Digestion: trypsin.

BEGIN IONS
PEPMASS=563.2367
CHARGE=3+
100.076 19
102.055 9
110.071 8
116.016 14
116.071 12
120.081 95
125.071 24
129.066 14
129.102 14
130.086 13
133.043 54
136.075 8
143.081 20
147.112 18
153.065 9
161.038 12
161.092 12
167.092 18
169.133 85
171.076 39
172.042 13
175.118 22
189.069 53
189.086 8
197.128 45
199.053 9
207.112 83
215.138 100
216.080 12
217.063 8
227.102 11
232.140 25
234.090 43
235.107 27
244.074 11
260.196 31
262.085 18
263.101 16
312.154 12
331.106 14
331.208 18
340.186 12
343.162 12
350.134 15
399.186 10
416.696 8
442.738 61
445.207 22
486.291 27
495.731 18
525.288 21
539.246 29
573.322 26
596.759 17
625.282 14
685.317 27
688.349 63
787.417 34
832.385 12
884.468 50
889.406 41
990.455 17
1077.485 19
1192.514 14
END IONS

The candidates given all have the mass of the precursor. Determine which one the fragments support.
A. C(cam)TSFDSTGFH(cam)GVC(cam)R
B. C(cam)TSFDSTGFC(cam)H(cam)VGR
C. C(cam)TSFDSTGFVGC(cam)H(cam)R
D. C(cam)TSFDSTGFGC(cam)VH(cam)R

Option B. Ion matches (b and y): 14 for A, 17 for B, 14 for C and 14 for D.

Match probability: 90%
Fragment ions: 175.12 y_1; 232.14 y_2; 331.21 y_3; 525.29 y_4; 685.32 y_5; 343.16 y_5²⁺; 832.39 y_6; 416.70 y_6²⁺; 889.41 y_7; 445.21 y_7²⁺; 990.46 y_8; 495.73 y_8²⁺; 1077.49 y_9; 539.25 y_9²⁺; 1192.51 y_10; 596.76 y_10²⁺; 262.09 b_2; 244.07 b_2-H2O; 331.11 b_3-H2O; 133.04 a_1; 234.09 a_2; 350.13 int(SFD); 110.07 imm. H; 120.08 imm. F